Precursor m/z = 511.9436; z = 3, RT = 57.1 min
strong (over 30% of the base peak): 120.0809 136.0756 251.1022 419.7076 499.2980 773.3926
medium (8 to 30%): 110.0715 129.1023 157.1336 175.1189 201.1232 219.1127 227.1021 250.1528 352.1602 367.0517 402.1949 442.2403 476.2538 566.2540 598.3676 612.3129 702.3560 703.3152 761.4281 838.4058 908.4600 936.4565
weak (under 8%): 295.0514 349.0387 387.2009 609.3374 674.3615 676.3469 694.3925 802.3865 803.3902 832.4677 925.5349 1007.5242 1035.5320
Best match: GRLDPYAYVPLNR
Certainty: 99%
Other contenders: none close
Elemental formula: C70H108N20O19
Calculated mass: 1532.8100 Da
Precursor error: -0.6 ppm
Bond coverage: 6 of 12
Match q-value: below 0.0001
From protein: RRP12-like protein (Rrp12, Q6P5B0)
Position in protein: 1243-1255
Organism: Mus musculus
Observed mass: 1532.809 Da
Annotation: 175.1189 = y1, 499.2980 = y4, 250.1528 = y4^2, 598.3676 = y5, 761.4281 = y6, 832.4677 = y7, 442.2403 = b4, 702.3560 = b6, 773.3926 = b7, 387.2009 = b7^2, 936.4565 = b8, 1035.5320 = b9, 674.3615 = a6, 908.4600 = a8, 1007.5242 = a9, 136.0756 = imm(Y)

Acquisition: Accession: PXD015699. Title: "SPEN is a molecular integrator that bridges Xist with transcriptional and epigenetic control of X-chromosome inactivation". Taxon: Mus musculus. Sample conditions: material: nuclear extract; extract: GFP-trap immunoprecipitate. The peptides result from digestion with trypsin. Measured on Q Exactive HF-X (HCD).